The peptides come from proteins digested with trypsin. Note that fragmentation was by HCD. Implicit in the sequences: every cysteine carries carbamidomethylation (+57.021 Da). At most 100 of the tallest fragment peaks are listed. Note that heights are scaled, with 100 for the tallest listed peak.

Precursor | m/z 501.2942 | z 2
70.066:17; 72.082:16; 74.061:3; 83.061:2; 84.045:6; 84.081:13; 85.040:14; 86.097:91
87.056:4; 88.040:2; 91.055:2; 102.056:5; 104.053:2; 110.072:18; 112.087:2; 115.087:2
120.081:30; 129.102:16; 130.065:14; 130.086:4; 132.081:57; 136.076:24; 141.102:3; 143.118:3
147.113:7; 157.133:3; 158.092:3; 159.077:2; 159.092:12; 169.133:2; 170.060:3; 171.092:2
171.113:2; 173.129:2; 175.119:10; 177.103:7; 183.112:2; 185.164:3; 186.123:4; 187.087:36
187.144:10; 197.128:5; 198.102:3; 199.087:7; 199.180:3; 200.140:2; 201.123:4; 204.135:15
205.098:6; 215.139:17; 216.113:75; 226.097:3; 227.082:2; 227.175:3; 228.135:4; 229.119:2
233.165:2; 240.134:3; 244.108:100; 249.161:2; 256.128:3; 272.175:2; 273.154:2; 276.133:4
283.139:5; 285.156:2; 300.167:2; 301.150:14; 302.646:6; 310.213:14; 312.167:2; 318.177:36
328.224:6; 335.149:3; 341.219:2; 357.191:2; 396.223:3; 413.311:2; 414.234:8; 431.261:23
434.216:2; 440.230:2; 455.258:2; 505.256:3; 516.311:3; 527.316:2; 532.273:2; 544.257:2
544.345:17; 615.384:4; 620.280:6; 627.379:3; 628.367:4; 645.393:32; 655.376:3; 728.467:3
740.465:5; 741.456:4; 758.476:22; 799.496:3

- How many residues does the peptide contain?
  Residue count: 9.

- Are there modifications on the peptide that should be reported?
  No reportable modification.

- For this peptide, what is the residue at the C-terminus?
  The residue is lysine (K).

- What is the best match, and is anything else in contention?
  GWLTLLNGK
Confidence in the match: very high
Other candidates: nothing close

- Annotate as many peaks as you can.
  m/z 74.061: imm T
m/z 84.081: imm K-17
m/z 86.097: imm L/I
m/z 87.056: imm N
m/z 129.102: y1-18
m/z 130.086: y1-17
m/z 147.113: y1
m/z 159.092: imm W
m/z 186.123: y2-18
m/z 187.144: LT-28 internal
m/z 197.128: LT-18 internal
m/z 199.180: LL-28 internal
m/z 200.140: LN-28 internal
m/z 204.135: y2
m/z 215.139: LT internal
m/z 216.113: a2
m/z 226.097: b2-18
m/z 227.175: LL internal
m/z 228.135: LN internal
m/z 244.108: b2
m/z 285.156: LNG internal
m/z 300.167: y3-18
m/z 301.150: y3-17
m/z 310.213: LTL-18 internal
m/z 318.177: y3
m/z 328.224: LTL internal
m/z 341.219: LLN internal
m/z 357.191: b3
m/z 414.234: y4-17
m/z 431.261: y4
m/z 440.230: b4-18
m/z 527.316: y5-17
m/z 544.345: y5
m/z 627.379: y6-18
m/z 628.367: y6-17
m/z 645.393: y6
m/z 740.465: y7-18
m/z 741.456: y7-17
m/z 758.476: y7

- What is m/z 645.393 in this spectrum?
  m/z 645.393 is y6: the last 6 residues (TLLNGK), charge 1+.

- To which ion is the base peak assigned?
  Ion b2 is the peak at m/z 244.108: the first 2 residues (GW), charge 1+.